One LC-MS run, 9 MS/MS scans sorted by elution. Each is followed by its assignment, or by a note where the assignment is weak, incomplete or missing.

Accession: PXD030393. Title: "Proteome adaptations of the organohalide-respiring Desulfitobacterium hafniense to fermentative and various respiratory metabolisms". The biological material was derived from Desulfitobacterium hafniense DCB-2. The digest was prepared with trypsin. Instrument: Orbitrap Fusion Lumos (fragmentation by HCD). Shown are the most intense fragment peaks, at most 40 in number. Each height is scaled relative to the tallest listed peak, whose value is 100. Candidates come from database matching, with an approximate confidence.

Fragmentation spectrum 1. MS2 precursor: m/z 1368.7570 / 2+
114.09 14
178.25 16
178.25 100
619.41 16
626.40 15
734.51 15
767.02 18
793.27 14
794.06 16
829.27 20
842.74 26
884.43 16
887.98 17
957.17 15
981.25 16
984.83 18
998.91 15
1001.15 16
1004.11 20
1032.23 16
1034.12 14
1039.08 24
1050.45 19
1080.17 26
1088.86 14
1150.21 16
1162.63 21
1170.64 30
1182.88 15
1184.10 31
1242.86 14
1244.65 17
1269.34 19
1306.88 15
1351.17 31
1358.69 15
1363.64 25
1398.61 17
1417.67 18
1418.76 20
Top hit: none found
Precursor neutral mass: 2735.499 Da

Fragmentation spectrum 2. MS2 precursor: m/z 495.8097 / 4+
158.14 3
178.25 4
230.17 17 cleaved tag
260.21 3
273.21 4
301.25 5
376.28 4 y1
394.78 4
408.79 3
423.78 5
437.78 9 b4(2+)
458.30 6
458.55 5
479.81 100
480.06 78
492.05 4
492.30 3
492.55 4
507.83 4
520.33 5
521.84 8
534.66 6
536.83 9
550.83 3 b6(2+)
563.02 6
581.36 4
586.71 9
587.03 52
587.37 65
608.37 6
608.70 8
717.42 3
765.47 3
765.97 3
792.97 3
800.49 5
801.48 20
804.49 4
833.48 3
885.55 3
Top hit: (+229.16)-GTK(+229.16)EPEM(+15.99)K(+229.16)K(+229.16) 30%
Precursor neutral mass: 1979.210 Da

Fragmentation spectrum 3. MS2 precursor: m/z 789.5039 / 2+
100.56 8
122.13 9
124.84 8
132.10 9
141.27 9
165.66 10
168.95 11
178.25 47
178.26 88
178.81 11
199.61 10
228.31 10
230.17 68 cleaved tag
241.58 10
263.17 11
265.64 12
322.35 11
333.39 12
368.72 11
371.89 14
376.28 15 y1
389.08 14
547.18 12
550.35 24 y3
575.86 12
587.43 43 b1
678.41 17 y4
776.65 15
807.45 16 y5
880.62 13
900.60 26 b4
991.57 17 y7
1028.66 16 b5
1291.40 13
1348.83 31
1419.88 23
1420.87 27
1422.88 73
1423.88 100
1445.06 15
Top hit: (+229.16)-K(+229.16)LAEQSSK(+229.16) 80%
Precursor neutral mass: 1576.993 Da

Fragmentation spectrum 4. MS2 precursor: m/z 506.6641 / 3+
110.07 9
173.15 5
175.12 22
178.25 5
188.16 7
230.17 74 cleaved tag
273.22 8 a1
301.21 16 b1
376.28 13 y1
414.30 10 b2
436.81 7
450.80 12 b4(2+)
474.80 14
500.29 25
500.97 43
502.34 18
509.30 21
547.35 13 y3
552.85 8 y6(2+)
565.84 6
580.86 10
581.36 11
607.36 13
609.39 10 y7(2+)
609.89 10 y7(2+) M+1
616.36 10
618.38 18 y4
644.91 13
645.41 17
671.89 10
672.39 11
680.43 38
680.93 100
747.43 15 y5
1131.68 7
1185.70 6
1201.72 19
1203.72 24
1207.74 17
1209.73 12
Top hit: (+229.16)-ALK(+229.16)EAGNK(+229.16) 98%
Precursor neutral mass: 1516.970 Da

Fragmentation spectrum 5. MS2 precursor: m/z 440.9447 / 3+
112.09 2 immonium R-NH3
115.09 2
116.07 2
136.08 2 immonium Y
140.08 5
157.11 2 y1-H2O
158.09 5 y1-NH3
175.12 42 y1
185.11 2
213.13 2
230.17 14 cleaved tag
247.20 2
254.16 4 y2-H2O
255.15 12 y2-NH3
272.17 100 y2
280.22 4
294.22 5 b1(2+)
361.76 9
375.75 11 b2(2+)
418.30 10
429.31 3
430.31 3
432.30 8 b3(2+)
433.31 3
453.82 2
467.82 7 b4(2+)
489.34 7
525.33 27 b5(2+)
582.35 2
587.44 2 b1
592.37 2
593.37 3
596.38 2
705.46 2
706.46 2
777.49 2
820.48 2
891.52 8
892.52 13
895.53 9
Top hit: (+229.16)-K(+229.16)YIADPR 90%
Precursor neutral mass: 1319.812 Da

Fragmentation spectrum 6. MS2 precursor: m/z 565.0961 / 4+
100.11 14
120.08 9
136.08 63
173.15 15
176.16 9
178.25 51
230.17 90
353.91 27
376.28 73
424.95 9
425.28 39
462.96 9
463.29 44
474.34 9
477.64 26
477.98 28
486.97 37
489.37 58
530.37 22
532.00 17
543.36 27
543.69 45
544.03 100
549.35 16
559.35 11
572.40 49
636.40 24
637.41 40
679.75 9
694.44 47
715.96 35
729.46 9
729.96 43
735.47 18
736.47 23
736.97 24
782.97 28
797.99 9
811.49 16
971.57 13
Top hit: no confident match
Precursor neutral mass: 2256.355 Da

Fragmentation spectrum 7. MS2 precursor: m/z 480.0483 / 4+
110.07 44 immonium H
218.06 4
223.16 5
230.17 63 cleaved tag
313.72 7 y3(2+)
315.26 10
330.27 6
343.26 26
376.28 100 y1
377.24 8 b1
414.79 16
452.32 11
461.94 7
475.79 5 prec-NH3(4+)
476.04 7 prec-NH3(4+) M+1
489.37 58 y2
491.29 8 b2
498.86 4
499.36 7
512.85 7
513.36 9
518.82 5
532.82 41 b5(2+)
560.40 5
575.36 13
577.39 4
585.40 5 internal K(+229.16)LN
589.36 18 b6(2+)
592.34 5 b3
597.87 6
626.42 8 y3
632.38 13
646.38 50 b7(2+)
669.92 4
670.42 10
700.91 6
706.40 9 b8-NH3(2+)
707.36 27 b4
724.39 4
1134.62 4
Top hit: (+229.16)-FNTDK(+229.16)LNHIK(+229.16) 99%
Precursor neutral mass: 1916.164 Da

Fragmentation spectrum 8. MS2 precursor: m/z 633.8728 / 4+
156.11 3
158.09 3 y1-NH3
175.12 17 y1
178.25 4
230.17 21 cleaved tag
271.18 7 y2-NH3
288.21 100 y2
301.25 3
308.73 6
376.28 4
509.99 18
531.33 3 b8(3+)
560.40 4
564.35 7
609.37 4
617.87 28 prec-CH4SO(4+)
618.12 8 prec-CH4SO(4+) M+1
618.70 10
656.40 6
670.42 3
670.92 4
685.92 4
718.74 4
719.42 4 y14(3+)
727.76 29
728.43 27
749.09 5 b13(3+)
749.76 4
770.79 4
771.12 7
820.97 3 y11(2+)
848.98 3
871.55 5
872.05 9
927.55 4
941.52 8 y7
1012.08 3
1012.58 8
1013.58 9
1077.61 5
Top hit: (+229.16)-M(+15.99)K(+229.16)GTINK(+229.16)DYYIVDLR 55%
Precursor neutral mass: 2531.462 Da

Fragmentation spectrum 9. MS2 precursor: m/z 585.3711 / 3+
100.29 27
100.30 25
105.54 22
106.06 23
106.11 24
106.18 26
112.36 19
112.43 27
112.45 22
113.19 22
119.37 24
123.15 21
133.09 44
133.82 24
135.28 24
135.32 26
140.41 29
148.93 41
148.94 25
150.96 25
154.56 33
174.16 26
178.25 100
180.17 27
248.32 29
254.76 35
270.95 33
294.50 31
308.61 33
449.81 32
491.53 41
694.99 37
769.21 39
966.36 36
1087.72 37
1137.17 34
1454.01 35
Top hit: unknown
Precursor neutral mass: 1753.091 Da